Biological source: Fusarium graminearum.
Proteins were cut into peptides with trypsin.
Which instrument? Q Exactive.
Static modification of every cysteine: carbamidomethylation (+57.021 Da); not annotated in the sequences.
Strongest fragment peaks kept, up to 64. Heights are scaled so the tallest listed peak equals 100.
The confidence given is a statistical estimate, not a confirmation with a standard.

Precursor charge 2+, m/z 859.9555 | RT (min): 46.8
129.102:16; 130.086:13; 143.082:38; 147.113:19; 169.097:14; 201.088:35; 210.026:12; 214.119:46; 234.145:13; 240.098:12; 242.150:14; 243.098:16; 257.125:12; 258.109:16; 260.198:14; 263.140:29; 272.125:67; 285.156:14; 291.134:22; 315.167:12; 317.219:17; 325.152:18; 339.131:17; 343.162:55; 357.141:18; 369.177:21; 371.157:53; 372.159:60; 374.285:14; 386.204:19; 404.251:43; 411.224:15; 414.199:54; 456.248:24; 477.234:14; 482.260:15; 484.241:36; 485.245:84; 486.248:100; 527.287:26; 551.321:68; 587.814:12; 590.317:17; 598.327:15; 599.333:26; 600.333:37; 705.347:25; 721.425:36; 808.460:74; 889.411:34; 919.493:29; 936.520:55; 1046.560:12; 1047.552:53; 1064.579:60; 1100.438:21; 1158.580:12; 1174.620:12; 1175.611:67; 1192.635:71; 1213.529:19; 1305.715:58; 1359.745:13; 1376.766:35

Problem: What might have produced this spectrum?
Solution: AAAEALQQQSGIFSGLK
How sure: 99%

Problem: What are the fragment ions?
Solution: y_1-H2O 129.10, y_1-NH3 130.09, b_2 143.08, y_1 147.11, internal AE 201.09, b_3 214.12, internal LQ 242.15, internal QQ 257.13, y_2 260.20, internal AAE 272.13, a_4 315.17, y_3 317.22, b_4-H2O 325.15, b_4 343.16, a_5 386.20, y_4 404.25, b_5 414.20, b_6 527.29, y_5 551.32, y_11-H2O²⁺ 587.81, y_7 721.43, y_8 808.46, y_9-NH3 919.49, y_9 936.52, y_10-H2O 1046.56, y_10-NH3 1047.55, y_10 1064.58, y_11-H2O 1174.62, y_11-NH3 1175.61, y_11 1192.64, y_12 1305.72, y_13 1376.77

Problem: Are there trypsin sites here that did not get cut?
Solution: No.